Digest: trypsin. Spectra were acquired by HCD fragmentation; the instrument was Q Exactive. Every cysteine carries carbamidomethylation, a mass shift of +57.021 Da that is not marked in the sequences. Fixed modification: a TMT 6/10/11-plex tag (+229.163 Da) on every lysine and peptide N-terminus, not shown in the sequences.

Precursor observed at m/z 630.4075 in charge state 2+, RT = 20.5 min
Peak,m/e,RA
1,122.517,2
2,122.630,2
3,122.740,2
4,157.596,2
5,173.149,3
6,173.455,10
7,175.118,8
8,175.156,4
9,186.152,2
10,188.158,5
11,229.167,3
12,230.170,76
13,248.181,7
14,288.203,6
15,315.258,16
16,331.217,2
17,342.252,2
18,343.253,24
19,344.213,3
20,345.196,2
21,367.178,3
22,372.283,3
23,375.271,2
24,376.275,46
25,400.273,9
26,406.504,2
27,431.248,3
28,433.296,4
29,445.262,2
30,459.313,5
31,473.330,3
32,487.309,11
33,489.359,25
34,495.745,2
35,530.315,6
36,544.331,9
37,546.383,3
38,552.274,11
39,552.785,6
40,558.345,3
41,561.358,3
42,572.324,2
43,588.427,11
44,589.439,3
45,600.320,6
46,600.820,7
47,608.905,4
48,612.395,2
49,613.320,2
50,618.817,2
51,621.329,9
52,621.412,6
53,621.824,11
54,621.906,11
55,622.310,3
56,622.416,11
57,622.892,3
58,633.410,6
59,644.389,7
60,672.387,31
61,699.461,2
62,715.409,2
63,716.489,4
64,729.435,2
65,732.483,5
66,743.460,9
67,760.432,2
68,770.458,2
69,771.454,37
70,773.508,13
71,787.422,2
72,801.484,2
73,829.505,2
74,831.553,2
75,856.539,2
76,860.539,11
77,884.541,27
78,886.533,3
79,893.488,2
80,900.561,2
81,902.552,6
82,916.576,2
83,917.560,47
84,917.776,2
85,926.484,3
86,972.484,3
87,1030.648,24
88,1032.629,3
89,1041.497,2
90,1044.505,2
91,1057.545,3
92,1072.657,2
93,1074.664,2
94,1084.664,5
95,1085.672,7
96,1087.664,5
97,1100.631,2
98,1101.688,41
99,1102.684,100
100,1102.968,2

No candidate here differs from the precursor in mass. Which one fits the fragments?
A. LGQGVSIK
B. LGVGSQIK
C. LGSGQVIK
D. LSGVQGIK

Select C (LGSGQVIK).

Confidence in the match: 99%
Identified fragments:
376.275	y1
489.359	y2
588.427	y3
716.489	y4
773.508	y5
860.539	y6
917.560	y7
343.253	b1
400.273	b2
487.309	b3
544.331	b4
672.387	b5
771.454	b6
884.541	b7
699.461	y4-NH3
315.258	a1
372.283	a2
459.313	a3
644.389	a5
743.460	a6
856.539	a7
230.170	whole tag
Apparently also in the isolation window: NSVVSLGK (2+), giving b2 431.248, y2 433.296, b3 530.315, y3 546.383, y4 633.410, y5 732.483, y6 831.553